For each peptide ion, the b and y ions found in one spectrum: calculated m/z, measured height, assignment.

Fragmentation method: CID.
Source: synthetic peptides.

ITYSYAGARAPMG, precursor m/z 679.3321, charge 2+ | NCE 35
	215.139 -> 2 b2
	301.658 -> 1 y6++
	304.133 -> 37 y3
	375.170 -> 29 y4
	447.219 -> 7 y9++
	465.234 -> 8 b4
	490.735 -> 3 y10++
	492.251 -> 3 b9++
	527.769 -> 5 b10++
	531.271 -> 47 y5
	572.266 -> 47 y11++
	576.296 -> 23 b11++
	602.308 -> 20 y6
	622.790 -> 9 y12++
	628.298 -> 24 b5
	641.816 -> 65 b12++
	659.329 -> 78 y7
	699.335 -> 14 b6
	730.366 -> 76 y8
	756.356 -> 4 b7
	827.393 -> 10 b8
	893.430 -> 27 y9
	980.462 -> 23 y10
	983.495 -> 61 b9
	1054.532 -> 100 b10
	1143.525 -> 16 y11
	1244.573 -> 1 y12

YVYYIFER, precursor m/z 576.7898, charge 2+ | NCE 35
	263.139 -> 28 b2
	304.162 -> 3 y2
	426.202 -> 12 b3
	445.724 -> 8 y6++
	451.230 -> 17 y3
	564.314 -> 15 y4
	589.266 -> 4 b4
	702.350 -> 9 b5
	727.377 -> 25 y5
	849.418 -> 2 b6
	890.441 -> 100 y6
	978.461 -> 2 b7

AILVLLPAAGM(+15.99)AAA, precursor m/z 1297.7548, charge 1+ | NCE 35
	397.281 -> 1 b4
	510.365 -> 3 b5
	623.449 -> 6 b6
	675.313 -> 56 y8
	720.502 -> 2 b7
	788.397 -> 18 y9
	791.539 -> 4 b8
	862.576 -> 13 b9
	901.481 -> 7 y10
	919.598 -> 7 b10
	1000.550 -> 3 y11
	1066.633 -> 22 b11
	1113.634 -> 4 y12
	1137.670 -> 37 b12
	1208.707 -> 100 b13
	1226.718 -> 8 y13

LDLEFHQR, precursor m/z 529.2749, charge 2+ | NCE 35
	175.119 -> 3 y1
	229.118 -> 6 b2
	294.156 -> 5 y4++
	303.178 -> 18 y2
	342.202 -> 5 b3
	358.677 -> 8 y5++
	415.219 -> 100 y6++
	440.236 -> 30 y3
	442.219 -> 2 b7++
	471.245 -> 9 b4
	472.733 -> 39 y7++
	587.305 -> 57 y4
	618.313 -> 6 b5
	716.347 -> 31 y5
	755.372 -> 14 b6
	829.432 -> 18 y6
	883.431 -> 7 b7
	944.458 -> 3 y7

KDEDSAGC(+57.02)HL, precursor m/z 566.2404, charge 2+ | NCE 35
	244.129 -> 5 b2
	269.161 -> 12 y2
	373.172 -> 3 b3
	429.191 -> 4 y3
	432.164 -> 2 b8++
	486.213 -> 47 y4
	488.199 -> 31 b4
	500.693 -> 62 b9++
	502.193 -> 2 y9++
	557.250 -> 100 y5
	644.282 -> 36 y6
	646.268 -> 7 b6
	703.289 -> 3 b7
	759.309 -> 14 y7
	863.320 -> 24 b8
	888.352 -> 16 y8
	1000.379 -> 3 b9
	1003.379 -> 47 y9

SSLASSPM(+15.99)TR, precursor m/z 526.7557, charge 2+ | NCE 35
	175.119 -> 2 y1
	276.167 -> 1 y2
	288.155 -> 23 b3
	359.193 -> 47 b4
	383.182 -> 2 y7++
	423.202 -> 1 y3
	439.724 -> 41 y8++
	446.225 -> 20 b5
	483.240 -> 2 y9++
	520.255 -> 55 y4
	533.257 -> 2 b6
	607.287 -> 54 y5
	694.319 -> 100 y6
	765.356 -> 46 y7
	878.440 -> 6 y8

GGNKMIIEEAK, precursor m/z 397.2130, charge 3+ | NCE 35
	147.113 -> 2 y1
	218.150 -> 7 y2
	229.093 -> 3 b3
	238.621 -> 3 y4++
	244.618 -> 4 b5++
	295.163 -> 43 y5++
	301.160 -> 40 b6++
	347.193 -> 9 y3
	351.705 -> 15 y6++
	357.188 -> 10 b4
	357.702 -> 38 b7++
	417.225 -> 5 y7++
	422.223 -> 7 b8++
	476.235 -> 78 y4
	481.273 -> 2 y8++
	486.745 -> 6 b9++
	488.229 -> 22 b5
	522.263 -> 2 b10++
	538.294 -> 35 y9++
	566.805 -> 6 y10++
	589.319 -> 100 y5
	601.313 -> 41 b6
	702.403 -> 8 y6
	714.397 -> 3 b7

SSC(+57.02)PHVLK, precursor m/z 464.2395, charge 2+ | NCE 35
	147.113 -> 10 y1
	175.071 -> 9 b2
	248.666 -> 3 y4++
	260.197 -> 11 y2
	285.110 -> 1 b5++
	334.645 -> 7 b6++
	335.102 -> 13 b3
	359.265 -> 9 y3
	377.207 -> 77 y6++
	391.187 -> 6 b7++
	420.723 -> 22 y7++
	432.155 -> 24 b4
	496.324 -> 7 y4
	569.214 -> 11 b5
	593.377 -> 100 y5
	668.282 -> 32 b6
	753.408 -> 30 y6
	781.366 -> 21 b7
	840.440 -> 1 y7

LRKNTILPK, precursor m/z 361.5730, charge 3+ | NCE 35
	147.113 -> 39 y1
	199.647 -> 9 b3++
	244.166 -> 52 y2
	256.669 -> 17 b4++
	270.192 -> 9 b2
	286.194 -> 4 y5++
	307.193 -> 17 b5++
	343.216 -> 9 y6++
	357.250 -> 13 y3
	398.287 -> 43 b3
	407.263 -> 4 y7++
	420.277 -> 70 b7++
	468.803 -> 100 b8++
	470.334 -> 35 y4
	485.314 -> 9 y8++
	512.330 -> 13 b4
	571.381 -> 13 y5
	613.378 -> 4 b5